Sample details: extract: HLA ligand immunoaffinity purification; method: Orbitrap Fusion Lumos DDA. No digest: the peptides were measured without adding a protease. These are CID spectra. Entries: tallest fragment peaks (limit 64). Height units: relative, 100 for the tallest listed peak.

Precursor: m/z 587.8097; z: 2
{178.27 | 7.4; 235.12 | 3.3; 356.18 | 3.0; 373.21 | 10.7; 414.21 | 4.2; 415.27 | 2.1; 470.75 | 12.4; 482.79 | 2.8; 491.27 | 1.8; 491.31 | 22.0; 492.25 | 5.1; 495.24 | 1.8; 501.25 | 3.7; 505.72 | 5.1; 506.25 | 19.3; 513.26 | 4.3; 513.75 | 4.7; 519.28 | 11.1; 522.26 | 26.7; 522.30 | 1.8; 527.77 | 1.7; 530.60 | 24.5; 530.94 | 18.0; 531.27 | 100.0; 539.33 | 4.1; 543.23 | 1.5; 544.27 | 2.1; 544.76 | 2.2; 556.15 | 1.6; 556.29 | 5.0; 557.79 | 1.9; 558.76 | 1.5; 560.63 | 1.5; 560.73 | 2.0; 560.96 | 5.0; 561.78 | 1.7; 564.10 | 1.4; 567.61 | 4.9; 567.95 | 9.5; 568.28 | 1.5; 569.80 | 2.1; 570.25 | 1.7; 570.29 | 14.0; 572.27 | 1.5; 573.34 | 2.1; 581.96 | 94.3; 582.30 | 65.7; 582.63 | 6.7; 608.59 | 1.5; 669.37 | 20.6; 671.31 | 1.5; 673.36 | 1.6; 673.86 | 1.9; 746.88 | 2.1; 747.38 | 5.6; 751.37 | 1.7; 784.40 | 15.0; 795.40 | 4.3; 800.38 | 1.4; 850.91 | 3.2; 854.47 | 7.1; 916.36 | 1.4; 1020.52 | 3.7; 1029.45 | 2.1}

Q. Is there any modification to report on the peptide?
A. No modification to report.

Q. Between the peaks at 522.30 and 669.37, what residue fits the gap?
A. It works out to 147.07, which fits phenylalanine (F) (residue mass 147.07).

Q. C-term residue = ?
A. Leucine or isoleucine, symbol L/I.

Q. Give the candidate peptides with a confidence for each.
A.
#1 HPRDFFSRL 0.99

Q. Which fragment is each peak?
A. 522.30 y4 | 669.37 y5 | 784.40 y6 | 470.75 y7^2 | 519.28 y8^2 | 235.12 b2 | 506.25 b4 | 800.38 b6 | 522.26 b8^2 | 1020.52 y8-NH3 | 373.21 b3-H2O | 513.26 b8-H2O^2 | 513.75 b8-NH3^2

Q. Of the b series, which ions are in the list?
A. b2, b4, b6 and b8.

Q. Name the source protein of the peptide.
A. AT-rich interactive domain-containing protein 5A (ARID5A, Q03989), residues 358 to 366.

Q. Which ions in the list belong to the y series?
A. y4, y5, y6, y7 and y8.

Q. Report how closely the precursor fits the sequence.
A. The m/z should be 587.8094 in theory, so the error is +0.4 ppm.